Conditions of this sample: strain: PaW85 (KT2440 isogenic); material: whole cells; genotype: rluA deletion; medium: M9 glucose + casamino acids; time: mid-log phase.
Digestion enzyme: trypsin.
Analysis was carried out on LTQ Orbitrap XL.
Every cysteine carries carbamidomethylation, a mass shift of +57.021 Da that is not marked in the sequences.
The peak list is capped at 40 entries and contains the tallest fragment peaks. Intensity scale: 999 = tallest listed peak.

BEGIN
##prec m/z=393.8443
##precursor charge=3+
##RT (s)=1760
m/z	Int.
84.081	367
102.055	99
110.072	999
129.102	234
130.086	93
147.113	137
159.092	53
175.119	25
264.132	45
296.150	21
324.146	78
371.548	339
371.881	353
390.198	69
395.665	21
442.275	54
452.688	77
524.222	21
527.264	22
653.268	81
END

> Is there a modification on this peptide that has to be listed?
No, there is none to report.

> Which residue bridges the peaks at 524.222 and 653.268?
The residue mass of glutamate (E) is 129.043, which matches the gap of 129.046.

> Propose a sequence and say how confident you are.
- HWEAEHNEK (99%)

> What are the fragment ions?
147.113 y1 +K | 390.198 y3 +NE | 527.264 y4 +H | 264.132 y4^2 | 324.146 b2 +HW | 524.222 b4 +EA | 653.268 b5 +E | 395.665 b6^2 +H | 452.688 b7^2 +N | 129.102 y1-H2O | 130.086 y1-NH3 | 296.150 a2 | 84.081 imm K-NH3 | 102.055 imm E | 110.072 imm H | 159.092 imm W

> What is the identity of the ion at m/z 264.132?
m/z: 264.132 | Ion: y4^2 | Description: the last 4 residues (HNEK), charge 2+

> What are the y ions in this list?
y1, y3 and y4.

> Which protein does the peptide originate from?
Sulfate ABC transporter (sbp-I, Q88EZ5), residues 48 to 56.